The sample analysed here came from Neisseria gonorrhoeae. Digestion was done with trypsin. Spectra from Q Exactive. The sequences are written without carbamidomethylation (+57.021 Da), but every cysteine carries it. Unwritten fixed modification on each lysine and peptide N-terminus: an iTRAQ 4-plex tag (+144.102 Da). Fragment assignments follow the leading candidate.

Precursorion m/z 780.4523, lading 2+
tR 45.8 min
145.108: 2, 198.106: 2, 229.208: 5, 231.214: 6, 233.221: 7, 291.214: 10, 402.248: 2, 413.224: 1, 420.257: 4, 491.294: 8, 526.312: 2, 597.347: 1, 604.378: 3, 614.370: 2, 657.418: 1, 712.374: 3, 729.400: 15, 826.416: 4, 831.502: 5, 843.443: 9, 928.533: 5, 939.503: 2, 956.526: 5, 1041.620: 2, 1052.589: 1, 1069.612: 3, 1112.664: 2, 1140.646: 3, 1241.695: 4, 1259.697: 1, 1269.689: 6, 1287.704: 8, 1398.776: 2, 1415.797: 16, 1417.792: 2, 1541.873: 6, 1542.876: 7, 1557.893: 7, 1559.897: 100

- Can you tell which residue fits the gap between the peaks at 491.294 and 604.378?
  The gap equals 113.084 and corresponds to leucine or isoleucine (L/I), which has a residue mass of 113.084.

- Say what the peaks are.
  cleaved tag = 145.108; y1 = 291.214; y2-H2O = 402.248; b2-NH3 = 413.224; y2 = 420.257; y3 = 491.294; b3-NH3 = 526.312; b4-NH3 = 597.347; y4 = 604.378; b4 = 614.370; b5-NH3 = 712.374; b5 = 729.400; b6-NH3 = 826.416; y6 = 831.502; b6 = 843.443; a7 = 928.533; b7-NH3 = 939.503; b7 = 956.526; a8 = 1041.620; b8-NH3 = 1052.589; b8 = 1069.612; b9 = 1140.646; a10 = 1241.695; y10 = 1259.697; b10 = 1269.689; p = 1559.897

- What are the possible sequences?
  RELADNIIAEK
Conf.: firm, 99%

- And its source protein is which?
  Peptidylprolyl isomerase (E8M63_07590, A0AAX2TP55), residues 144 to 154; number of other genes with the same peptide: 2.

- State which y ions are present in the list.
  y1, y2, y3, y4, y6 and y10.

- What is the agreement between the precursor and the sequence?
  m/z (calc) = 780.4534; error = -1.4 ppm.

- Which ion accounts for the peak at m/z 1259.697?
  m/z 1259.697 is due to y10, that is, the last 10 residues (ELADNIIAEK), charge 1+.